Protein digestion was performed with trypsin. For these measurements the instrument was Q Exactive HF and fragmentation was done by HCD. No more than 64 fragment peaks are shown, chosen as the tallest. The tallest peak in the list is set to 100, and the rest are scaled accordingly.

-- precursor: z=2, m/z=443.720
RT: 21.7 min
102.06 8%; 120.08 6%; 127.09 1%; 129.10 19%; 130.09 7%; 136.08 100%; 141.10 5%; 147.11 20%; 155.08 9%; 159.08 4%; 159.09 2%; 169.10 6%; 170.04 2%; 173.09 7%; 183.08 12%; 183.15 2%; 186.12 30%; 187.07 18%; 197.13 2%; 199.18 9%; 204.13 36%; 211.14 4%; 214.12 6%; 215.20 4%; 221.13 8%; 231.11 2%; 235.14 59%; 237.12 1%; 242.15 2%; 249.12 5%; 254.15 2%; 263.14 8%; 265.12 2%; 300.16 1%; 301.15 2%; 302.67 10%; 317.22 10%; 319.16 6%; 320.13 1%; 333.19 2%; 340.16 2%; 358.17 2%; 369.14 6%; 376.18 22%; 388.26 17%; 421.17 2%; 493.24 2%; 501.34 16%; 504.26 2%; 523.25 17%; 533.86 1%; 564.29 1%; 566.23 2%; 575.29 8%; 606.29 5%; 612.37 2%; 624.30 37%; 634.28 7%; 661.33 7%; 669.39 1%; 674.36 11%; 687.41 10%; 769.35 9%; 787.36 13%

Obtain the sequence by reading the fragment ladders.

The precursor ion (m/z 443.720, charge 2+) has a neutral mass of 885.425 Da.

Reading from the C-terminal end, the y series starts at water plus a proton (19.018):
y1 147.11: +128.09 = K
y2 204.13: +57.02 = G
y3 319.16: +115.03 = D
y4 376.18: +57.02 = G
y5 523.25: +147.07 = F
y6 624.30: +101.05 = T
y7 787.36: +163.06 = Y
Beyond the last y ion, up to the whole peptide (MH+): 99.07 = V

Assigned peptide VYTFGDGK, theoretical mass 885.423 Da.

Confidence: almost certain, 99%
Ions assigned:
- imm. F, 120.08
- y(1)-H2O, 129.10
- y(1)-NH3, 130.09
- imm. Y, 136.08
- y(1), 147.11
- y(2)-H2O, 186.12
- y(2), 204.13
- int TF-CO, 221.13
- int TF-H2O, 231.11
- a(2), 235.14
- int YT-CO, 237.12
- int TF, 249.12
- b(2), 263.14
- int YT, 265.12
- y(3)-H2O, 301.15
- y(3), 319.16
- int FGD, 320.13
- y(4)-H2O, 358.17
- y(4), 376.18
- int TFGD, 421.17
- b(4)-H2O, 493.24
- y(5), 523.25
- y(6)-H2O, 606.29
- y(6), 624.30
- y(7)-H2O, 769.35
- y(7), 787.36